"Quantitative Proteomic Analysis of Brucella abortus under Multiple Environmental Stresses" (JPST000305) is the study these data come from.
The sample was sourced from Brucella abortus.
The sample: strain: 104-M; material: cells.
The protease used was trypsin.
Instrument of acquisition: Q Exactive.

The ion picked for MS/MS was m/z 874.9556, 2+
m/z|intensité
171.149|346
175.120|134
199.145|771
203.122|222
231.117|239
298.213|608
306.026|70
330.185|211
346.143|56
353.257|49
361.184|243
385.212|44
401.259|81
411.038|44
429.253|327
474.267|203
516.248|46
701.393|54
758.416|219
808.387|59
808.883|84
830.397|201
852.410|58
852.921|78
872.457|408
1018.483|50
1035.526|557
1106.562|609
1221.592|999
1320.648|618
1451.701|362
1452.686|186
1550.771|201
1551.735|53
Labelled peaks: a2 = 171.149, y1 = 175.120, b2 = 199.145, int. VM-CO = 203.122, int. VM = 231.117, b3 = 298.213, int. VVM = 330.185, int. MVD = 346.143, y3 = 361.184, a4 = 401.259, b4 = 429.253, y4 = 474.267, y6 = 701.393, y7 = 758.416, y8 = 872.457, y9-NH3 = 1018.483, y9 = 1035.526, y10 = 1106.562, y11 = 1221.592, y12 = 1320.648, y13 = 1451.701, y14 = 1550.771
Possible peptides:
#1 VVVMVDAYNGNIIGER, probability 0.99
Formula: C76H125N21O24S
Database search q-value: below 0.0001
From protein: PepSY domain-containing protein (BruAb2_0048, Q57A35)
Protein positions: 20-35
Taxon: Brucella abortus